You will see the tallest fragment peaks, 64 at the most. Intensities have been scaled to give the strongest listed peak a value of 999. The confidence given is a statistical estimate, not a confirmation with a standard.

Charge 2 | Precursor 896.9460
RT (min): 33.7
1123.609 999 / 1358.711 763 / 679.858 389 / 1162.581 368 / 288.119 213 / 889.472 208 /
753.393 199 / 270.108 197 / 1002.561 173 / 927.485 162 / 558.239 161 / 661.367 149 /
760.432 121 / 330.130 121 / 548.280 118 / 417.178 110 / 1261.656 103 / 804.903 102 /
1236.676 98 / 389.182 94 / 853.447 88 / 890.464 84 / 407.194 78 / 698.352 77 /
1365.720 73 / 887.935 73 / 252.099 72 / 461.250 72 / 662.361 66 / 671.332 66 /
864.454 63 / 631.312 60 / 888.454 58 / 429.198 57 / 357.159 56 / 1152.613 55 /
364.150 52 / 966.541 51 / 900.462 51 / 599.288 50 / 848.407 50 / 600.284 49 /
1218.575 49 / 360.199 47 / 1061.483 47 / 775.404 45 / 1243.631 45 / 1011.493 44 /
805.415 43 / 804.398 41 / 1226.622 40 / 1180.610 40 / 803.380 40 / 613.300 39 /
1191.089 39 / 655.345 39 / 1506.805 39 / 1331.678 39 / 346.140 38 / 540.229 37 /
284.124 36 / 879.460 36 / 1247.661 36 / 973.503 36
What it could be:
- EGTFPVC(+57.02)LEVLSTGGAR (confident)
Modified residues: carbamidomethylation on C7; Share of listed intensity explained: 50%; Backbone bonds with an ion: 11 of 16; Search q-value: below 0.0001; Order not fixed by the main ion series: E1-T3, G14-R17
Ions assigned: 270.108 b3-H2O, 288.119 b3, 357.159 int(PVC(+57.02)), 360.199 y4, 417.178 b4-H2O, 461.250 y5, 548.280 y6, 599.288 int(PVC(+57.02)LE), 613.300 b6-H2O, 631.312 b6, 661.367 y7, 679.858 y13 2+, 698.352 int(PVC(+57.02)LEV), 753.393 y14 2+, 760.432 y8, 887.935 prec-H2O 2+, 889.472 y9, 1002.561 y10, 1162.581 y11, 1261.656 y12, 1358.711 y13
Another precursor seems to contribute: AEEVEIPVPDVVADVGR, 2+, precursor 897.47. Ions: 330.130 b3, 429.198 b4, 558.239 b5, 927.485 y9, 1123.609 y11

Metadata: Taxon: Myxococcus xanthus DK 1622. Proteins were proteolysed with trypsin. The mass spectrometer used was Orbitrap Exploris 480, with HCD as the fragmentation method.